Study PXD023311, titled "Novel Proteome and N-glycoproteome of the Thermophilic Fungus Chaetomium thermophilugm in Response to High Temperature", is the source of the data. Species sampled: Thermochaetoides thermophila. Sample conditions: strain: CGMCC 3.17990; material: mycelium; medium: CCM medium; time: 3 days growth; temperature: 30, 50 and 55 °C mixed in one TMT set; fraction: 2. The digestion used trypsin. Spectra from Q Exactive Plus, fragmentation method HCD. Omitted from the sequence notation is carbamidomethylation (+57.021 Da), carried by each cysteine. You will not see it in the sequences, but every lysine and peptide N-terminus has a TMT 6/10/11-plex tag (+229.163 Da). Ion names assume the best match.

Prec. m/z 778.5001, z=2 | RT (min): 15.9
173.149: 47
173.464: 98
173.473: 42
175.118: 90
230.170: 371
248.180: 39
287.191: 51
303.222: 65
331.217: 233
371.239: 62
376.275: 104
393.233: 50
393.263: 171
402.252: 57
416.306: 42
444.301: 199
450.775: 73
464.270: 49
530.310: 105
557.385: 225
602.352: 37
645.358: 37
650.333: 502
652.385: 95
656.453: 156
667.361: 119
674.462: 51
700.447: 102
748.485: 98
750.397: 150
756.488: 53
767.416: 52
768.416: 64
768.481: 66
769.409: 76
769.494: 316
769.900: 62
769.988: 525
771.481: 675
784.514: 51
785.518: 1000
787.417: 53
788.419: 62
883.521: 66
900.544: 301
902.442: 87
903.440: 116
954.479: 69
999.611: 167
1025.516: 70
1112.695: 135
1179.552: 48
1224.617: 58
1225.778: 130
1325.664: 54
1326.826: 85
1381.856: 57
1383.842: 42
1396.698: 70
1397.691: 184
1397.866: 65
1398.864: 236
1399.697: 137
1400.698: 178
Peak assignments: 175.118: y1; 230.170: intact tag; 303.222: a1; 331.217: b1; 371.239: y3; 393.263: y5²⁺; 416.306: a2; 444.301: b2; 450.775: y6²⁺; 530.310: internal-N(+0.98)GK; 557.385: b3; 656.453: b4; 769.494: prec-H2O²⁺; 769.988: prec-NH3²⁺; 771.481: b5; 785.518: y5; 883.521: y6-NH3; 900.544: y6; 999.611: y7; 1112.695: y8; 1225.778: y9
Proposed peptide: TIIVN(+0.98)GKPVR (prob. 99%)
PTMs: deamidation on N5; Molecular formula: C65[13C]8H128N16[15N]2O18; Explained intensity: 57%; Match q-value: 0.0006; Species: Chaetomium thermophilum; Stretches of unproven order: G6-K7, P8-V9